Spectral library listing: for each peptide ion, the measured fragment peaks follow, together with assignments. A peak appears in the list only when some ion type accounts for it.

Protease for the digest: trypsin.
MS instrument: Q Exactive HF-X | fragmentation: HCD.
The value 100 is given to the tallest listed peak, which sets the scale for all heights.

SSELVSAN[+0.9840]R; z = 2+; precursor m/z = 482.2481
102.057 34 immonium E
147.078 25 a2
157.063 26 b2-H2O
175.073 21 b2
175.121 69 y1
286.107 54 b3-H2O
290.149 22 y2
304.118 44 b3
448.220 100 y4
547.290 91 y5
660.373 48 y6
789.424 22 y7
P(correct): 0.99